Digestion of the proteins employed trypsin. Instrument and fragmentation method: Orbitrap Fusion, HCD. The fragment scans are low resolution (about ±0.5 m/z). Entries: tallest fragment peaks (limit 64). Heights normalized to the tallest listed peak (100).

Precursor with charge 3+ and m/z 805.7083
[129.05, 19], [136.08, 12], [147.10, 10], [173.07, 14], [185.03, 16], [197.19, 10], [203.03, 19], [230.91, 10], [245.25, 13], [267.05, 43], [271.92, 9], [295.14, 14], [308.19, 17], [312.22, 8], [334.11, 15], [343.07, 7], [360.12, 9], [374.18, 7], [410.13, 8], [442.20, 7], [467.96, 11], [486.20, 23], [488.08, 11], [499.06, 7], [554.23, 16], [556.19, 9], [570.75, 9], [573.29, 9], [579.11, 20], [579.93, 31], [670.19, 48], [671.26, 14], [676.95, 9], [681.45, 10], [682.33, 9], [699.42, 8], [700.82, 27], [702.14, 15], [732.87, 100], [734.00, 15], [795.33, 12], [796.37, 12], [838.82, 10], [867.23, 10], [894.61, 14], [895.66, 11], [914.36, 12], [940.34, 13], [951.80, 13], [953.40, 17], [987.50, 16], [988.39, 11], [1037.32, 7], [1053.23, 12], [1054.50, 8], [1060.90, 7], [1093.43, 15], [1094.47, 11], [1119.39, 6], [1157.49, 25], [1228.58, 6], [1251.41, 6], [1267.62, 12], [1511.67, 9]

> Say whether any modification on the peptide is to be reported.
Reportable modification: yes; oxidation on M1.

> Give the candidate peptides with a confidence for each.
{"M[Oxidation]FFDALYDEDVIKEEPFYK": "near certain, 99%"}

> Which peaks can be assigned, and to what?
y1: 147.10
y4: 554.23
y7: 940.34
y10: 1267.62
y12: 1511.67
y14++: 894.61
y16++: 987.50
y17++: 1060.90
b2: 295.14
b3: 442.20
b14++: 867.23
y1-H2O: 129.05
y6-NH3: 795.33
a2: 267.05
Imm-Y: 136.08

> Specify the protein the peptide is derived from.
Eukaryotic Translation initiation factor 4 gamma, 1 S homeolog isoform X1 (eif4g1.S, A0A8J0VDY6), residues 1555 to 1573; the same sequence is also encoded elsewhere (other genes: 5).

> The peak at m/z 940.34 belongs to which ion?
m/z 940.34 = y7; the last 7 residues (KEEPFYK), charge 1+.

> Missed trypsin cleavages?
The peptide has 1, after K13.

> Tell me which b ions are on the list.
b2, b3 and b14.